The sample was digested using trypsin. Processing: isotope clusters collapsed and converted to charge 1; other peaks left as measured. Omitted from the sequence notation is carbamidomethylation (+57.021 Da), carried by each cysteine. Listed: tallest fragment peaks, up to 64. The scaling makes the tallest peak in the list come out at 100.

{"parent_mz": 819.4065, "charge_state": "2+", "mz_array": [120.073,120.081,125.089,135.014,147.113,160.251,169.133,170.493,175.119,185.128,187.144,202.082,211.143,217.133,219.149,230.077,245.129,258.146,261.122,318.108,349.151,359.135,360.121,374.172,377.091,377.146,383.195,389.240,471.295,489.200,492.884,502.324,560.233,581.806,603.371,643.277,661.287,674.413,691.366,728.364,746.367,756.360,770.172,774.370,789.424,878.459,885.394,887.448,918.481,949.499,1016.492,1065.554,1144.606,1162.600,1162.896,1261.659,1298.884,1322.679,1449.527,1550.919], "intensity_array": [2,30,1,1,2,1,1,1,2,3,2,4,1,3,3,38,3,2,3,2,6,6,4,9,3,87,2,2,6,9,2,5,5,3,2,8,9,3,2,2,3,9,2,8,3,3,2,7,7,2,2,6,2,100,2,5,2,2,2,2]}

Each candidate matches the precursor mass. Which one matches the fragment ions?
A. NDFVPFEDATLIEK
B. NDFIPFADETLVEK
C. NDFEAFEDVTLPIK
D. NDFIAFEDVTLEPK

Option A, NDFVPFEDATLIEK. Matched b and y ions per candidate: 12 for A, 4 for B, 4 for C and 4 for D.

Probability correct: 99%
Peak assignments:
1162.600	y10
377.146	b3
230.077	b2
120.081	immonium F
661.287	PFEDAT internal
489.200	PFED internal
374.172	PFE internal
918.481	y8
349.151	a3
1065.554	y9
359.135	b3-H2O
1261.659	y11
502.324	y4
560.233	PFEDA internal
202.082	a2
360.121	b3-NH3
217.133	PF-CO internal
581.806	y10²⁺
245.129	PF internal
674.413	y6
603.371	y5
147.113	y1
389.240	y3
258.146	y2-H2O